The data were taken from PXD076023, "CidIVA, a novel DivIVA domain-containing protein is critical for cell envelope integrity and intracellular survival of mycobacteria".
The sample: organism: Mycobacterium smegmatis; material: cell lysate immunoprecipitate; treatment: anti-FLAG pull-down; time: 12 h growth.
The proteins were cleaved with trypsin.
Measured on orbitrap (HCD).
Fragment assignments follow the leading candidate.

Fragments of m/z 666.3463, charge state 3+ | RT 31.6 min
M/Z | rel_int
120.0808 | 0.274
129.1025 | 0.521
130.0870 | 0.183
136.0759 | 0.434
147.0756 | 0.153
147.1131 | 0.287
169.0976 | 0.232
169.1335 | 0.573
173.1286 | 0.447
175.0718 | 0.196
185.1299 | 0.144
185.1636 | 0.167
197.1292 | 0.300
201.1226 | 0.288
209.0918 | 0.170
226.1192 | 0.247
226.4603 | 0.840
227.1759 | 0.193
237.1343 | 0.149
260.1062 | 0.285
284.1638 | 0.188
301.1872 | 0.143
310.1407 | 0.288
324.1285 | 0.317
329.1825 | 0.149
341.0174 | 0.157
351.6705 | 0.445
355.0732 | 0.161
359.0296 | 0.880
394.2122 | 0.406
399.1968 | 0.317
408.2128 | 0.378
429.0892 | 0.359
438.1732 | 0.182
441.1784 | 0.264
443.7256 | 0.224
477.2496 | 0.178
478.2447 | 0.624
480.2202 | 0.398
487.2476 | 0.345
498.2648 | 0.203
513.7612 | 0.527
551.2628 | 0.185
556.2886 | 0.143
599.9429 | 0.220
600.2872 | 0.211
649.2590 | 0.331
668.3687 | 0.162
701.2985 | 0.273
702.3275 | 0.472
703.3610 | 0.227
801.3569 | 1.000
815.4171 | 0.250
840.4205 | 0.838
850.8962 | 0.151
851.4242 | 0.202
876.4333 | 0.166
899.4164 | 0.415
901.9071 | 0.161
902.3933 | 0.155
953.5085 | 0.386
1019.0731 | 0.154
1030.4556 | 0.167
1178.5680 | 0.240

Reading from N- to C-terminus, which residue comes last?
Residue: lysine (K).

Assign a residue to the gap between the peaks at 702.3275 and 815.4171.
Between the peaks lies a gap of 113.0896, matching leucine or isoleucine (L/I), for which the residue mass is 113.0841.

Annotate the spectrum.
147.1131: y_1, 399.1968: y_3, 498.2648: y_4, 668.3687: y_6, 840.4205: y_8, 953.5085: y_9, 477.2496: y_9^2, 556.2886: y_11^2, 237.1343: b_2, 702.3275: b_7, 351.6705: b_7^2, 815.4171: b_8, 408.2128: b_8^2, 443.7256: b_9^2, 487.2476: b_10^2, 129.1025: y_1-H2O, 130.0870: y_1-NH3, 478.2447: b_10-H2O^2, 513.7612: b_11-H2O^2, 324.1285: int. HAD, 329.1825: int. SALG

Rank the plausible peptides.
VHAHADAIASALGDAVVHDK - near certain

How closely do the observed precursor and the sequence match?
Calculated m/z 666.3448 implies an error of +2.2 ppm.

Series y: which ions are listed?
y1, y3, y4, y6, y8, y9 and y11.

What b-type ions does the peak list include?
b2, b7, b8, b9 and b10.

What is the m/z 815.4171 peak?
m/z 815.4171: b_8, the first 8 residues (VHAHADAI), charge 1+.